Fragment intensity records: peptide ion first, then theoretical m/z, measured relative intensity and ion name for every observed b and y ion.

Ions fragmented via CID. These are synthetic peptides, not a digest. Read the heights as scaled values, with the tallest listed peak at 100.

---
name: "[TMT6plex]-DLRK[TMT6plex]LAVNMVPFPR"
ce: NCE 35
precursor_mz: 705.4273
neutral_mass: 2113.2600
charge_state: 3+
mz: [272.17,345.20,486.32,516.29,542.87,572.32,578.38,614.38,615.36,627.92,684.94,746.40,750.46,750.95,799.99,829.00,848.52,860.44,885.54,922.06,959.51,970.58,971.64,1030.55,1143.63,1254.83]
intensity: [6,33,6,39,11,11,39,39,33,33,56,11,67,61,83,6,11,22,100,39,22,50,39,11,11,28]
annotation: ["y2","b1","b4++","y4","b5++","y10++","b6++","b3","y5","b7++","b8++","y6","b9++","y11++","b10++","y12++","b11++","y7","y13++","b12++","y8","b13++","b4","y9","y10","b7"]

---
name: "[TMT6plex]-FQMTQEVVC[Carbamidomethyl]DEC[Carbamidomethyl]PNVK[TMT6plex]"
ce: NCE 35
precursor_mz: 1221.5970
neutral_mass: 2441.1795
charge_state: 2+
mz: [376.28,377.24,475.34,505.30,589.39,636.34,686.44,737.39,846.47,865.44,975.51,994.49,1090.54,1093.55,1192.62,1250.57,1349.64,1352.65,1448.71,1467.68,1577.75,1596.72,1705.81,1756.75,1806.86,1937.90,1967.85]
intensity: [22,8,14,25,7,22,88,18,47,28,93,93,33,100,88,71,65,23,36,86,17,32,10,40,17,10,8]
annotation: ["y1","b1","y2","b2","y3","b3","y4","b4","y5","b5","y6","b6","y7","b7","b8","y8","y9","b9","y10","b10","y11","b11","y12","b12","y13","y14","b14"]

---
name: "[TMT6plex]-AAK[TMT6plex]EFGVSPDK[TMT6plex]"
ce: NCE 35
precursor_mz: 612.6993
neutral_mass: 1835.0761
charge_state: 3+
mz: [294.68,301.21,365.25,372.24,376.28,416.24,429.78,489.78,491.30,503.31,531.82,581.36,588.36,624.87,673.40,675.39,730.91,732.93,768.45,774.46,831.48,858.54,978.55,1005.61,1062.63,1107.59,1161.70,1248.74]
intensity: [3,5,6,3,69,12,42,12,9,26,62,85,51,60,3,42,100,6,9,5,35,3,14,4,3,3,5,3]
annotation: ["y3++","b1","b3++","b2","y1","y6++","b4++","y7++","y2","b5++","b6++","b7++","y3","b8++","b9++","y4","b10++","y9++","y10++","y5","y6","b4","y7","b5","b6","y8","b7","b8"]

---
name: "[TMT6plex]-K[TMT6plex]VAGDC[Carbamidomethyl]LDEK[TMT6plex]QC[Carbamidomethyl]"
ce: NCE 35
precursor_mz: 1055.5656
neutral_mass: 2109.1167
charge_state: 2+
mz: [587.43,659.37,664.36,686.50,723.89,757.53,793.41,814.56,902.52,908.43,929.58,966.55,1021.52,1089.61,1181.55,1202.70,1296.58,1317.72,1353.60,1424.63,1446.77,1523.70]
intensity: [33,5,19,17,1,21,68,7,37,13,100,86,6,4,68,8,6,85,17,19,15,20]
annotation: ["b1","b8++","y3","b2","b9++","b3","y4","b4","b10++","y5","b5","b11++","y6","b6","y7","b7","y8","b8","y9","y10","b9","y11"]

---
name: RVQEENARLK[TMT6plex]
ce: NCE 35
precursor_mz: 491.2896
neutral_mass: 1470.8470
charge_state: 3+
mz: [188.64,256.18,323.23,358.75,376.28,378.69,384.24,414.20,415.77,480.30,513.28,544.82,548.80,608.85,642.32,658.38,756.36,827.40]
intensity: [1,3,3,9,93,3,8,36,41,71,26,7,9,21,27,100,10,5]
annotation: ["y1++","b2","y3++","y4++","y1","b6++","b3","b7++","y5++","y6++","b4","y7++","b9++","y8++","b5","y9++","b6","b7"]

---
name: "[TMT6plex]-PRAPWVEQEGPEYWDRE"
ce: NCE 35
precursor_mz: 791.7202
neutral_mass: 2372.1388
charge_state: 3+
mz: [304.16,419.19,468.78,483.32,497.72,526.23,533.31,554.36,590.75,597.34,605.27,651.41,654.78,661.86,690.37,719.30,738.89,768.33,803.41,837.49,861.87,884.95,897.37,910.40,936.56,945.92,977.99,994.43,1023.97,1035.50,1051.45,1065.60,1113.55,1180.49,1193.66,1308.55,1322.71,1379.73,1437.59]
intensity: [13,11,16,3,5,3,40,3,5,31,18,6,5,58,45,19,19,45,27,19,2,19,18,6,31,16,11,26,6,39,53,100,6,15,5,8,5,6,3]
annotation: ["y2","y3","b6++","b2","y7++","y8++","b7++","b3","y9++","b8++","y4","b4","y10++","b9++","b10++","y11++","b11++","y5","b12++","b5","y13++","b13++","y6","y14++","b6","y15++","b14++","y7","y16++","b15++","y8","b7","b16++","y9","b8","y10","b9","b10","y11"]

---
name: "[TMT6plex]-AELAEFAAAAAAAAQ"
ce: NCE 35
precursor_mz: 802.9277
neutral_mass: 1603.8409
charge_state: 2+
mz: [360.19,431.22,502.26,743.41,890.48,961.52,1032.56,1103.59,1174.63,1175.61,1245.67,1316.70,1387.74]
intensity: [17,33,33,17,17,33,50,83,100,50,67,67,33]
annotation: ["y4","y5","y6","b5","b6","b7","b8","b9","b10","y13","b11","b12","b13"]

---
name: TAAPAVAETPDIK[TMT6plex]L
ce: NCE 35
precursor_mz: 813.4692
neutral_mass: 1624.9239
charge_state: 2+
mz: [412.22,489.36,511.29,582.32,602.44,607.86,643.38,691.91,711.37,717.47,727.43,747.92,762.95,909.47,915.57,1024.49,1044.61,1115.65,1137.58,1214.72,1285.76,1382.81]
intensity: [2,14,14,7,23,3,3,100,11,3,28,29,6,1,32,1,27,41,5,6,1,1]
annotation: ["b5","y2","b6","b7","y3","y9++","y10++","y11++","b8","y4","y12++","b13++","y13++","b10","y6","b11","y7","y8","b12","y9","y10","y11"]

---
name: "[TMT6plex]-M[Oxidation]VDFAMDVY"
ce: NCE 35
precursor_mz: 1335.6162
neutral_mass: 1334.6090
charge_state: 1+
mz: [476.27,527.22,591.30,738.37,745.32,809.41,940.45,1055.47,1154.54]
intensity: [2,34,18,10,21,17,18,100,93]
annotation: ["b2","y4","b3","b4","y6","b5","b6","b7","b8"]

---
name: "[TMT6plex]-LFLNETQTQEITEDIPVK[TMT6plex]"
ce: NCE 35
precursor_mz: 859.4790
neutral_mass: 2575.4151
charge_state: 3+
mz: [343.25,376.28,475.34,572.40,603.41,685.48,700.90,717.45,800.51,815.45,846.49,929.55,930.49,947.54,1030.60,1075.60,1176.65,1304.70,1433.75,1546.83]
intensity: [3,8,1,100,2,4,1,24,9,3,5,4,2,9,5,8,4,7,4,5]
annotation: ["b1","y1","y2","y3","b3","y4","y10++","b4","y5","y12++","b5","y6","y14++","b6","y7","b7","b8","b9","b10","b11"]

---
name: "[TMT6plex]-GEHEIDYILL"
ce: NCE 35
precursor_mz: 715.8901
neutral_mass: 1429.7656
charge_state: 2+
mz: [245.19,398.21,455.73,537.26,593.80,636.36,650.34,682.34,795.42,910.45,1073.51,1186.59]
intensity: [1,1,16,72,100,3,34,1,3,3,4,4]
annotation: ["y2","b5++","b6++","b7++","b8++","y5","b9++","b4","b5","b6","b7","b8"]

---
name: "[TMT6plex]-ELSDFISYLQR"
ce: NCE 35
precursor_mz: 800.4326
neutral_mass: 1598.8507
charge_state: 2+
mz: [303.18,359.21,416.26,463.76,472.30,559.33,564.79,579.32,621.33,666.36,674.36,779.44,821.42,926.51,934.51,1021.54,1041.54,1128.57,1184.60,1241.65,1297.69,1425.75]
intensity: [2,22,3,2,16,9,1,6,3,19,100,15,20,93,20,14,10,22,8,25,12,14]
annotation: ["y2","b1","y3","y7++","b2","b3","y9++","y4","y10++","y5","b4","y6","b5","y7","b6","b7","y8","y9","b8","y10","b9","b10"]

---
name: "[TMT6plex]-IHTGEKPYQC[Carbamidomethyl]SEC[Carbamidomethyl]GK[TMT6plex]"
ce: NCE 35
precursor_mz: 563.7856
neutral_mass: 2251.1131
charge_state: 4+
mz: [217.15,297.17,361.69,376.28,385.88,405.20,428.57,433.30,448.26,481.91,485.22,495.91,496.79,510.92,538.92,553.94,578.32,593.33,607.28,626.29,630.78,642.35,679.31,722.37,765.88,767.42,807.88,809.40,830.40,895.52,910.42,969.43]
intensity: [2,30,4,14,1,4,6,73,49,15,12,2,4,20,9,46,10,74,100,13,1,42,33,42,22,8,1,7,55,1,2,2]
annotation: ["y2++","y3++","y4++","y1","b8+++","y5++","b9+++","y2","b6++","b10+++","y6++","y10+++","b7++","b11+++","y11+++","b12+++","b8++","y3","b13+++","b14+++","y8++","b9++","y9++","y4","b11++","b5","y11++","y5","b12++","b6","b13++","y6"]